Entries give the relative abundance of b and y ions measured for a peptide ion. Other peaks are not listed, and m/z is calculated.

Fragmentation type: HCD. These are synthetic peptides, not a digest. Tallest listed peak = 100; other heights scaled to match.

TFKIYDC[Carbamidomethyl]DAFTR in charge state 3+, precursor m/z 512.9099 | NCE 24
(175.119, 7) y1; (212.121, 5) y3^2; (247.640, 6) y4^2; (249.123, 26) b2; (276.167, 32) y2
(305.153, 2) y5^2; (327.186, 1) b5^2; (377.218, 5) b3; (384.700, 14) b6^2; (385.169, 16) y6^2
(423.235, 96) y3; (442.682, 6) y7^2; (464.715, 7) b7^2; (490.302, 14) b4; (494.272, 84) y4
(522.229, 32) b8^2; (524.214, 4) y8^2; (557.747, 4) b9^2; (580.756, 3) y9^2; (609.299, 61) y5
(644.803, 100) y10^2; (653.366, 10) b5; (718.337, 31) y11^2; (768.393, 18) b6; (769.330, 15) y6
(884.357, 7) y7; (928.423, 2) b7; (1043.450, 9) b8; (1047.420, 6) y8; (1114.487, 3) b9
(1160.504, 4) y9

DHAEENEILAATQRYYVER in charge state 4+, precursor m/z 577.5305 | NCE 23
(175.119, 2) y1; (403.230, 1) y3; (413.154, 9) b7^2; (453.173, 1) b4; (457.246, 6) y11^3
(469.696, 7) b8^2; (494.940, 2) y12^3; (507.262, 4) y7^2; (526.238, 8) b9^2; (557.786, 11) y8^2
(561.757, 1) b10^2; (566.293, 3) y4; (582.215, 3) b5; (593.304, 23) y9^2; (628.823, 57) y10^2
(685.365, 100) y11^2; (696.258, 6) b6; (741.907, 14) y12^2; (806.428, 1) y13^2; (825.301, 43) b7
(938.385, 15) b8

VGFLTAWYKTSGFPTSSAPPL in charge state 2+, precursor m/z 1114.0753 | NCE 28
(132.102, 1) y1; (229.155, 26) y2; (304.166, 2) b3; (326.207, 100) y3; (397.245, 2) y4
(417.250, 1) b4; (518.297, 1) b5; (589.334, 2) b6; (656.340, 1) b12^2; (769.409, 3) y8
(775.414, 2) b7; (819.912, 1) y15^2; (916.477, 1) y9; (938.477, 2) b8; (1066.572, 1) b9
(1167.620, 1) b10; (1254.652, 1) b11; (1289.674, 1) y13; (1311.673, 1) b12; (1452.737, 1) y14
(1458.742, 2) b13; (1638.816, 1) y15; (1709.853, 1) y16; (1743.874, 1) b16; (1830.906, 1) b17
(1901.943, 2) b18

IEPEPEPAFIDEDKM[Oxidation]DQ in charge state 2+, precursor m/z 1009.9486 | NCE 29
(147.076, 3) y1; (243.134, 20) b2; (262.103, 3) y2; (340.187, 4) b3; (409.139, 6) y3
(469.229, 7) b4; (537.234, 8) y4; (566.282, 1) b5; (652.261, 7) y5; (662.790, 30) y11^2
(695.325, 3) b6; (727.311, 1) y12^2; (775.838, 70) y13^2; (781.303, 9) y6; (840.359, 2) y14^2
(863.415, 2) b8; (888.885, 100) y15^2; (896.330, 20) y7; (953.407, 2) y16^2; (1009.414, 14) y8
(1123.567, 1) b10; (1156.483, 11) y9; (1227.520, 3) y10; (1324.573, 47) y11; (1453.615, 2) y12
(1550.668, 34) y13; (1679.710, 1) y14; (1776.763, 7) y15

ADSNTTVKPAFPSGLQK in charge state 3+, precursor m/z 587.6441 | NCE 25
(147.113, 3) y1; (187.071, 48) b2; (274.103, 10) b3; (275.171, 3) y2; (315.184, 66) y6^2
(388.146, 5) b4; (388.255, 1) y3; (388.719, 8) y7^2; (409.206, 1) b8^2; (445.277, 4) y4
(457.733, 1) b9^2; (472.764, 25) y9^2; (489.194, 8) b5; (493.251, 1) b10^2; (532.309, 10) y5
(536.811, 22) y10^2; (566.785, 2) b11^2; (586.345, 13) y11^2; (590.242, 2) b6; (615.312, 1) b12^2
(629.362, 88) y6; (636.869, 46) y12^2; (687.393, 56) y13^2; (689.310, 6) b7; (744.414, 33) y14^2
(776.430, 11) y7; (787.930, 100) y15^2; (817.405, 1) b8; (845.444, 30) y16^2; (847.467, 4) y8
(914.458, 1) b9; (944.520, 29) y9; (985.495, 5) b10; (1072.615, 3) y10; (1132.563, 6) b11
(1171.683, 1) y11; (1272.731, 1) y12

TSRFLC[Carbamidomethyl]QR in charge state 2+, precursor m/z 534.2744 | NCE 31
(175.119, 100) y1; (189.087, 19) b2; (303.174, 13) b5^2; (303.178, 13) y2; (345.188, 22) b3
(440.235, 11) y6^2; (463.208, 33) y3; (483.751, 16) y7^2; (492.257, 16) b4; (576.292, 37) y4
(605.341, 37) b5; (723.361, 79) y5; (765.371, 24) b6; (893.430, 34) b7

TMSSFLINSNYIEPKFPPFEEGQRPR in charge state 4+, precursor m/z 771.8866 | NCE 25
(175.119, 1) y1; (233.095, 57) b2; (272.172, 1) y2; (307.180, 5) y5^2; (320.127, 17) b3
(371.701, 4) y6^2; (436.223, 4) y7^2; (528.948, 7) y13^3; (554.228, 6) b5; (558.283, 2) y9^2
(571.962, 1) y14^3; (606.810, 29) y10^2; (609.656, 2) y15^3; (664.011, 2) y16^3; (667.312, 7) b6
(680.344, 7) y11^2; (702.025, 4) y17^3; (731.036, 16) y18^3; (744.391, 4) y12^2; (769.050, 86) y19^3
(780.396, 5) b7; (792.918, 37) y13^2; (806.745, 100) y20^3; (844.440, 66) y21^3; (857.439, 15) y14^2
(893.462, 32) y22^3; (913.981, 14) y15^2; (922.473, 23) y23^3; (951.484, 91) y24^3; (995.513, 12) y16^2
(1052.534, 7) y17^2; (1096.050, 9) y18^2; (1153.072, 20) y19^2; (1209.614, 9) y20^2; (1266.156, 2) y21^2

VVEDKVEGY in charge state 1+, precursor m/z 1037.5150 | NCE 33
(182.081, 2) y1; (199.144, 50) b2; (239.103, 2) y2; (328.187, 20) b3; (368.145, 1) y3
(443.214, 39) b4; (467.214, 2) y4; (571.309, 50) b5; (595.309, 18) y5; (670.377, 100) b6
(710.336, 14) y6; (799.420, 42) b7; (839.378, 9) y7; (856.441, 11) b8; (938.447, 1) y8

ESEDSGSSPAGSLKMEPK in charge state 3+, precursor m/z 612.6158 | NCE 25
(147.113, 2) y1; (217.082, 13) b2; (244.166, 24) y2; (346.124, 2) b3; (373.208, 1) y3
(373.217, 1) y6^2; (416.733, 1) y7^2; (445.244, 3) y8^2; (461.151, 3) b4; (480.763, 2) y9^2
(504.249, 2) y4; (529.289, 46) y10^2; (548.183, 1) b5; (572.805, 39) y11^2; (616.321, 29) y12^2
(632.344, 1) y5; (644.832, 100) y13^2; (688.348, 69) y14^2; (745.861, 53) y15^2; (810.383, 20) y16^2
(853.899, 5) y17^2; (889.481, 4) y8; (960.518, 2) y9; (1057.571, 5) y10

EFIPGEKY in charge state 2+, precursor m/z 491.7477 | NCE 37
(182.081, 5) y1; (277.118, 61) b2; (297.150, 44) y5^2; (310.176, 45) y2; (439.219, 7) y3
(496.240, 23) y4; (593.293, 100) y5; (706.377, 8) y6